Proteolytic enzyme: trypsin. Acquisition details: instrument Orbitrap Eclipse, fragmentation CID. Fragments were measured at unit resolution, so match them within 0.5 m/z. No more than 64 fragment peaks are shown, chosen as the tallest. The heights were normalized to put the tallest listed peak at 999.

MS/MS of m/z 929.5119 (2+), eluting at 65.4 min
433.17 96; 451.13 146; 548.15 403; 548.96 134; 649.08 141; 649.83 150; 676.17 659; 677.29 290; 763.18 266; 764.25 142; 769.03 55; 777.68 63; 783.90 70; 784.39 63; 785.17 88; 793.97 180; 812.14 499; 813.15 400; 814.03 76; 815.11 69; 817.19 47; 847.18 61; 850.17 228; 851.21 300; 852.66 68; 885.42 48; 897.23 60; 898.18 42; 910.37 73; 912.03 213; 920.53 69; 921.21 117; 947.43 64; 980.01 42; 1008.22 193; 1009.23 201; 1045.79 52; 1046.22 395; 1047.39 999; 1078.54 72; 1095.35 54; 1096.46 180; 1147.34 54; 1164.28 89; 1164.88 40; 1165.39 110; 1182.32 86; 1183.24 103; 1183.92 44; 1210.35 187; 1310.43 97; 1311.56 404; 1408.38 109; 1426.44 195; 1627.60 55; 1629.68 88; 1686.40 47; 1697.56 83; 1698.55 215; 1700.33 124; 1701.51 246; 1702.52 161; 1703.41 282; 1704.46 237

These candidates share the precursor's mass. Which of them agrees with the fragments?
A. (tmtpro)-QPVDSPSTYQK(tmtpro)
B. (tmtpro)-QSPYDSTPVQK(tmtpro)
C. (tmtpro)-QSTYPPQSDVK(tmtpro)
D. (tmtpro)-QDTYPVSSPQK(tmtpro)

(tmtpro)-QDTYPVSSPQK(tmtpro), candidate D. Matched b and y ions by option: 2 for A, 3 for B, 3 for C and 13 for D.

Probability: 99%
Interpreted peaks: 451.13: y1; 676.17: y3; 763.18: y4; 850.17: y5; 1046.22: y7; 1310.43: y9; 548.15: b2; 649.08: b3; 812.14: b4; 1008.22: b6; 1095.35: b7; 1182.32: b8; 793.97: b4-H2O; 1164.28: b8-H2O; 1165.39: b8-NH3; 433.17: b1 or y1-H2O; 548.96: b2 isotope; 677.29: y3 isotope; 764.25: y4 isotope